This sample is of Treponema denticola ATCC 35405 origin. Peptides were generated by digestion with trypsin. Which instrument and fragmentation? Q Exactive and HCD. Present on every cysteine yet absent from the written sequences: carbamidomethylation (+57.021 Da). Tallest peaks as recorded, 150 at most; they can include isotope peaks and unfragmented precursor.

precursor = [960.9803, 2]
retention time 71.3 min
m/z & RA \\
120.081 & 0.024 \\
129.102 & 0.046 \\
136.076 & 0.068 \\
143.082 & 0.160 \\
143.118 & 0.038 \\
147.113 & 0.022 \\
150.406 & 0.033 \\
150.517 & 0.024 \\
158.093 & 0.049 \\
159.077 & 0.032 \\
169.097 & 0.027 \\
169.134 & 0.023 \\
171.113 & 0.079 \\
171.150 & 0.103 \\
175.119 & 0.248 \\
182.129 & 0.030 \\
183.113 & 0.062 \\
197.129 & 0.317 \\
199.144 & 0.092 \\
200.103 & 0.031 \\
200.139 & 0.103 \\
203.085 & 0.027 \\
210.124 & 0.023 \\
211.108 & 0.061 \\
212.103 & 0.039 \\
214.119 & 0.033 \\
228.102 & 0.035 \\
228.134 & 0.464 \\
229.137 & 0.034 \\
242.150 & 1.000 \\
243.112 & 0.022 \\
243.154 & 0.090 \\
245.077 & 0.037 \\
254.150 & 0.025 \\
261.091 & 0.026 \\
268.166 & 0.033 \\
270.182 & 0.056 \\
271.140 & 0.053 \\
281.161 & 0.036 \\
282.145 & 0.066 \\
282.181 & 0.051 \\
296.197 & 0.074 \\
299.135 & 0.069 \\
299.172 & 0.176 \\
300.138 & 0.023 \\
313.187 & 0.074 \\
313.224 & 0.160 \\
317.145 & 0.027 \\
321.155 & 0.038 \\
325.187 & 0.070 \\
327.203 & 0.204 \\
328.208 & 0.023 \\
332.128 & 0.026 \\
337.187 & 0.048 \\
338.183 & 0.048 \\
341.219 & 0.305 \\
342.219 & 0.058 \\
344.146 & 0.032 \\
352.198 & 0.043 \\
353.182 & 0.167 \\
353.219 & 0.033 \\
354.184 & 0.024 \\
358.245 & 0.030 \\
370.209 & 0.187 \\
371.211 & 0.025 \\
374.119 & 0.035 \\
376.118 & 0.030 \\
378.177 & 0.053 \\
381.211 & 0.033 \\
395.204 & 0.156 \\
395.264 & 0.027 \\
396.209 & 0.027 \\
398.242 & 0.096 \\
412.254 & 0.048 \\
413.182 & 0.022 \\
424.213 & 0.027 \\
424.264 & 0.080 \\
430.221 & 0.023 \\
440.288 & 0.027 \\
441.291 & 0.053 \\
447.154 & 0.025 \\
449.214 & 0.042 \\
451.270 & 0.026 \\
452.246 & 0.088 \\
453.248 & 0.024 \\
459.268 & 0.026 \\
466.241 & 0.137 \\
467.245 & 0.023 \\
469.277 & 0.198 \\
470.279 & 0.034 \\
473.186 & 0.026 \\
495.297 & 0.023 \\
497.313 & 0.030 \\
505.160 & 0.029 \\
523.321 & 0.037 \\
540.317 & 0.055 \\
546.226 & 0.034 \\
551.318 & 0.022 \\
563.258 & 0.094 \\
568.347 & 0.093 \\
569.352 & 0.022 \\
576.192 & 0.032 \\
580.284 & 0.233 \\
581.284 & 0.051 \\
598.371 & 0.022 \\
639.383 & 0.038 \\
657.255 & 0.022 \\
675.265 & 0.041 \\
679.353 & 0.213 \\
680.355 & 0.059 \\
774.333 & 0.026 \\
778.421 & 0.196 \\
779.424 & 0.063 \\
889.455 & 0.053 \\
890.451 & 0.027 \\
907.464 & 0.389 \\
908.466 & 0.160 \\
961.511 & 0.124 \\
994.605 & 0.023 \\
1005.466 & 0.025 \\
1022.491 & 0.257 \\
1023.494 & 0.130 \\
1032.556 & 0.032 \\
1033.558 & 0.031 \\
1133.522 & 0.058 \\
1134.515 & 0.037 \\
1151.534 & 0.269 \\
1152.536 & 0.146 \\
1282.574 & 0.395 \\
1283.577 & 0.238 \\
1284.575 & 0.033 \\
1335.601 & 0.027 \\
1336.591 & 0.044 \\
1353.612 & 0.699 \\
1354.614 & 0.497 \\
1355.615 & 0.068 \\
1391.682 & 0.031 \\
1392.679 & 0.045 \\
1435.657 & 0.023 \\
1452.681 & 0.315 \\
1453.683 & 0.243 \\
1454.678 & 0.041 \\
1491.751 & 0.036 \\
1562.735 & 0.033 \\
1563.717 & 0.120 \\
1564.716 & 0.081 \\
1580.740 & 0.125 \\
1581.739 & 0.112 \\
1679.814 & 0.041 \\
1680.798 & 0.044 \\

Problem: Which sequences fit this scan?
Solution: AAVVQVAMEDEVVNAGYR
Estimated confidence: 99%

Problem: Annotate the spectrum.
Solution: y1 175.119 | y2 338.183 | y3 395.204 | y4 466.241 | y5 580.284 | y6 679.353 | y7 778.421 | y8 907.464 | y9 1022.491 | y10 1151.534 | y11 1282.574 | y12 1353.612 | y13 1452.681 | y14 1580.740 | y15 1679.814 | b2 143.082 | b3 242.150 | b4 341.219 | b5 469.277 | b6 568.347 | b7 639.383 | y1-NH3 158.093 | y2-NH3 321.155 | y3-NH3 378.177 | y4-NH3 449.214 | y5-NH3 563.258 | y8-H2O 889.455 | y9-NH3 1005.466 | y10-H2O 1133.522 | y12-H2O 1335.601 | y12-NH3 1336.591 | y13-NH3 1435.657 | y14-H2O 1562.735 | y14-NH3 1563.717 | b5-H2O 451.270 | b5-NH3 452.246 | b6-NH3 551.318 | a4 313.224 | AV-CO internal 143.118 | AV internal 171.113 | VV-CO internal 171.150 | VV internal 199.144 | VQ-CO internal 200.139 | AM internal 203.085 | VN internal 214.119 | VQ internal 228.134 | ED internal 245.077 | ME internal 261.091 | AVV internal 270.182 | QVA internal 299.172 | VVN internal 313.187 | VVQ internal 327.203 | AME internal 332.128 | DEV internal 344.146 | EDE internal 374.119 | MED internal 376.118 | AVVQ internal 398.242 | AMED internal 447.154 | EDEV internal 473.186 | MEDE internal 505.160 | imm(Y) 136.076 | VQ internal M+1 229.137 | b3 M+1 243.154 | VVQ internal M+1 328.208 | b4 M+1 342.219 | y3 M+1 396.209 | b5-NH3 M+1 453.248 | y4 M+1 467.245 | b5 M+1 470.279 | b6 M+1 569.352 | y5 M+1 581.284 | y6 M+1 680.355 | y7 M+1 779.424 | y8-H2O M+1 890.451 | y8 M+1 908.466 | y9 M+1 1023.494 | y10 M+1 1152.536 | y11 M+1 1283.577 | y11 M+2 1284.575 | y12 M+1 1354.614 | y12 M+2 1355.615 | y13 M+1 1453.683 | y13 M+2 1454.678 | y14-NH3 M+1 1564.716 | y14 M+1 1581.739

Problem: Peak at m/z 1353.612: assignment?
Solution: m/z 1353.612 is labelled y12, which refers to the last 12 residues (AMEDEVVNAGYR), charge 1+.

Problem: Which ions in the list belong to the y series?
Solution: y1, y2, y3, y4, y5, y6, y7, y8, y9, y10, y11, y12, y13, y14 and y15.